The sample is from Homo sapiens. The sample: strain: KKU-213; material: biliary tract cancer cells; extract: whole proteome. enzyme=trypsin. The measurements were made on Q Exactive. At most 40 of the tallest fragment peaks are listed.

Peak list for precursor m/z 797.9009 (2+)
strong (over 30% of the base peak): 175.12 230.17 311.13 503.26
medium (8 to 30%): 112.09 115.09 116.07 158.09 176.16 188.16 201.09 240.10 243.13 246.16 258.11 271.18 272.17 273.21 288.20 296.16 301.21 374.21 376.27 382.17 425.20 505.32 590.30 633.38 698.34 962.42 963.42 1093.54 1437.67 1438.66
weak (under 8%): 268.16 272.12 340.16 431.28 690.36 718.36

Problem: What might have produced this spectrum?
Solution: {"[TMT6plex]-ASDSQEDQEK[TMT6plex]": "99%"}

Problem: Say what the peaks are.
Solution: 230.17: whole tag; 503.26: b3; 376.27: y1; 273.21: a1; 301.21: b1; 633.38: y3; 962.42: b7; 505.32: y2; 590.30: b4; 690.36: a5; 718.36: b5

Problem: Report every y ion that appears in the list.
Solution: y1, y2 and y3.

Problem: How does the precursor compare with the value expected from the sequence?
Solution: Computed m/z 797.9017, giving -1.0 ppm error.

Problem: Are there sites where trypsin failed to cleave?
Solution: The peptide contains none.